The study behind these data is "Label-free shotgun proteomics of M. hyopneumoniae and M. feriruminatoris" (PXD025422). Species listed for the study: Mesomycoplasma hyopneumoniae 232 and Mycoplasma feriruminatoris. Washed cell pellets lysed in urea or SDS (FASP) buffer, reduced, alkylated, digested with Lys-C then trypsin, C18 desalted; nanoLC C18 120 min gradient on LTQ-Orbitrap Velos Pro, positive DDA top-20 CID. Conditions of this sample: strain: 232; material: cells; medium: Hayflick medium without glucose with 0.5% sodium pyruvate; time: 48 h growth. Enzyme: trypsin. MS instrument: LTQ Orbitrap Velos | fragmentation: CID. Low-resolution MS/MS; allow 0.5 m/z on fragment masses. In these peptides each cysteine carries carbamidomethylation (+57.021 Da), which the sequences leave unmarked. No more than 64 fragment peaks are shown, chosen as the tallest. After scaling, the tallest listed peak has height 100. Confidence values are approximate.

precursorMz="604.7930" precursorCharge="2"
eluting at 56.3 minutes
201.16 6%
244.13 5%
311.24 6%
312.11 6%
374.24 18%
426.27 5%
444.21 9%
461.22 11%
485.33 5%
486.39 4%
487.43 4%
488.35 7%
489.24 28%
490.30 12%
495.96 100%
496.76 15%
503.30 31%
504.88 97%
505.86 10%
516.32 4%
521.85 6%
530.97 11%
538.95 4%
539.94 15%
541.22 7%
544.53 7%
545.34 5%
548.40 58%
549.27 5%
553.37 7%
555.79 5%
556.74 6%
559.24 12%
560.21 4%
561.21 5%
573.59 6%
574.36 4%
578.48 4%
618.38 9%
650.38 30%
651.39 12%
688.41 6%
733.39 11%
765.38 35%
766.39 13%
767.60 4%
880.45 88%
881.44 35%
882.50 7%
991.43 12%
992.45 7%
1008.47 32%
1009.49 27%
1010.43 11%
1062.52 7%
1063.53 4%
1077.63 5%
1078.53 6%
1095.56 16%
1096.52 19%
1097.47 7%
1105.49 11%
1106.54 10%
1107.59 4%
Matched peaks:
495.96 → y8-H2O(2+)
504.88 → y8(2+)
880.45 → y7
548.40 → y9(2+)
765.38 → y6
881.44 → y7+i
1008.47 → y8
503.30 → y4
650.38 → y5
374.24 → y3
1095.56 → y9
766.39 → y6+i
651.39 → y5+i
991.43 → y8-NH3
559.24 → b5
444.21 → b4
992.45 → y8-NH3+i
1062.52 → b9
541.22 → b5-H2O
1078.53 → y9-NH3
688.41 → b6-H2O
311.24 → b3-H2O
201.16 → b2
485.33 → y4-H2O
426.27 → b4-H2O
1077.63 → y9-H2O
1063.53 → b9+i
560.21 → b5+i
Top hit: LSQDDFENIK (0.99)
Modified residues: none
Mass error: -0.5 ppm
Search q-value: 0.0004
Protein: DNA-directed RNA polymerase subunit alpha (rpoA, Q601I9)
Position in protein: 298-307
Measured neutral mass: 1207.571 Da
Residues the ladder does not order: N8-I9